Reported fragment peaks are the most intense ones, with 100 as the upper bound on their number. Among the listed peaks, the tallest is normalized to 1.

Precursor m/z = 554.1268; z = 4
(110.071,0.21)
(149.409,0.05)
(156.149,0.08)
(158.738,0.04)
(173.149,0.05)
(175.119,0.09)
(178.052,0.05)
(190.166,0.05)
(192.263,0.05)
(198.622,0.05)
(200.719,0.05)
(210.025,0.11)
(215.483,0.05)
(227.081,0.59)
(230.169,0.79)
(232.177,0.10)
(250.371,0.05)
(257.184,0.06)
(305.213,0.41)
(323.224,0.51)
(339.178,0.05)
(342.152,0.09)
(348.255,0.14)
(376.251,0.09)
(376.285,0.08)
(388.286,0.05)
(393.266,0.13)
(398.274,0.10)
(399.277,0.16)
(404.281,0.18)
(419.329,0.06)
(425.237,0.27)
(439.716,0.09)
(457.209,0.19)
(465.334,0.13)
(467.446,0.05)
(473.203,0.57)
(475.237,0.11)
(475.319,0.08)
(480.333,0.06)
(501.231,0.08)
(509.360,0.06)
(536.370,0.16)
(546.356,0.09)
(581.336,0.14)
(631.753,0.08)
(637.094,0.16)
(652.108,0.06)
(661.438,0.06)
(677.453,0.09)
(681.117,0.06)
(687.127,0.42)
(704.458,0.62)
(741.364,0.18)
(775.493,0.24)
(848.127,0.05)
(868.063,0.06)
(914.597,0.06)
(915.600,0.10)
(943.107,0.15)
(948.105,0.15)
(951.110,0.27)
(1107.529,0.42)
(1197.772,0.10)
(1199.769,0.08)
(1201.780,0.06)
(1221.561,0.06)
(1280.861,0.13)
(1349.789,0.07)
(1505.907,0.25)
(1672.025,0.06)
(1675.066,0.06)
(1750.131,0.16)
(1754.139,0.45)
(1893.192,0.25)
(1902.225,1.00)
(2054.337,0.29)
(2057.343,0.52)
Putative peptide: [+304.2071]-VAAK[+304.2071]PALK[+304.2071]AK[+304.2071]
Estimated probability: 85%
Modified residues: a TMTpro tag on the N-terminus, a TMTpro tag on K4, a TMTpro tag on K8 and a TMTpro tag on K10 | Formula: C78[13C]28H185N17[15N]8O23 | Share of listed intensity explained: 6% | Bonds covered: 3 of 9 | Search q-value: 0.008 | Observed mass: 2212.478 Da | Stretches of unproven order: K4-K10
Interpreted peaks: 305.213 whole tag, 376.285 a1, 404.281 b1, 475.319 b2, 546.356 b3

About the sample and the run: The peptides come from proteins digested with trypsin. Instrument used: Orbitrap Exploris 480. Fragment peaks have been charge-reduced to 1+ wherever their charge could be determined.